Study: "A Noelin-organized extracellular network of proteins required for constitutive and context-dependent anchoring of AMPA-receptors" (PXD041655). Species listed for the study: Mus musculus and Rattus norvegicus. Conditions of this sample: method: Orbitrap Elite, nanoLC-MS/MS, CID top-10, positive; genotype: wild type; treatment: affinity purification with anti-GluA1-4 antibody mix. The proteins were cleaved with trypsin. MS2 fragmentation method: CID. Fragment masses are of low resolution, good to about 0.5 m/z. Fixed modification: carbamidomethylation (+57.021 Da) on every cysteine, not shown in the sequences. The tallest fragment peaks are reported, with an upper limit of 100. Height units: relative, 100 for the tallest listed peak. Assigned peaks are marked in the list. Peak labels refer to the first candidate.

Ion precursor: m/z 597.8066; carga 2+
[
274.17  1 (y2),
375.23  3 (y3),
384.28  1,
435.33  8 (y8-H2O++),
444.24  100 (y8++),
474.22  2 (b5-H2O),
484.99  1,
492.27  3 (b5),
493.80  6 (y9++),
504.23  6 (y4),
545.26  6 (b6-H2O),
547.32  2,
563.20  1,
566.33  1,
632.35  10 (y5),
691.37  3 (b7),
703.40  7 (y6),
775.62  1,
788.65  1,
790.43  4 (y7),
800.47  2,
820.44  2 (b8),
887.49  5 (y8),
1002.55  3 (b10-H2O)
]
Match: (-17.03)-QPVPSAQETVR
Confidence in the match: almost certain
Mods: cyclisation to pyroglutamate on the N-terminus; Chemical formula: C51H83N15O18; Calculated mass: 1193.6041 Da; Error: -4.5 ppm; Intensity explained: 94%; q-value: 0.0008; Precursor neutral mass: 1193.599 Da; Residues the ladder does not order: Q1-P2, V10-R11